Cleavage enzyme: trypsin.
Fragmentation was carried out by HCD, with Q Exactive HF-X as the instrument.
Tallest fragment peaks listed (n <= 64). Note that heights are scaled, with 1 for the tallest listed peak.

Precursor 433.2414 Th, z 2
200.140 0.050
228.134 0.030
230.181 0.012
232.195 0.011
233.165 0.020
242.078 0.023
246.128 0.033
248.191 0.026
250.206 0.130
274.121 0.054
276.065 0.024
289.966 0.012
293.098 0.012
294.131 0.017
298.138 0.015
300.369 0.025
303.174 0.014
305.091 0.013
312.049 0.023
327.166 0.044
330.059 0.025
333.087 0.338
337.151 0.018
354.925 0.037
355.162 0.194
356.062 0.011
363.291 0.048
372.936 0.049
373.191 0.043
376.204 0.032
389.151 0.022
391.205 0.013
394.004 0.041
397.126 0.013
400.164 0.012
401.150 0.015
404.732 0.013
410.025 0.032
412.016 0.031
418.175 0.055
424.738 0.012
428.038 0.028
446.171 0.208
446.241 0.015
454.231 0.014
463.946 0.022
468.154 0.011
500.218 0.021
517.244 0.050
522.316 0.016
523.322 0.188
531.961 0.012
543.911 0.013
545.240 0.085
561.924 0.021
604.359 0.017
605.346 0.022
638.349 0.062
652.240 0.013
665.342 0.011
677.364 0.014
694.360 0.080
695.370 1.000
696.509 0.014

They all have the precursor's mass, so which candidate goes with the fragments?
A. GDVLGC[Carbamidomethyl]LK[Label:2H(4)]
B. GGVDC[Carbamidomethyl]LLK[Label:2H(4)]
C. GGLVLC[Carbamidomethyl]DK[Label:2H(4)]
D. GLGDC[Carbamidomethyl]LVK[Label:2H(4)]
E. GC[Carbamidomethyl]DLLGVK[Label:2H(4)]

Candidate D. b and y ions matched to peaks: 1 for A, 1 for B, 3 for C, 7 for D and 4 for E.

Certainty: 99%
Ion assignments: y_2 = 250.206, y_3 = 363.291, y_4 = 523.322, y_5 = 638.349, y_6 = 695.370, y_7++ = 404.732, b_3 = 228.134, y_2-H2O = 232.195, y_6-H2O = 677.364, a_3 = 200.140, internal-C[Carbamidomethyl]L-CO = 246.128, internal-C[Carbamidomethyl]L = 274.121, internal-DC[Carbamidomethyl] = 276.065, internal-GDC[Carbamidomethyl] = 333.087, internal-C[Carbamidomethyl]LV = 373.191, internal-DC[Carbamidomethyl]L = 389.151, internal-LGDC[Carbamidomethyl] = 446.171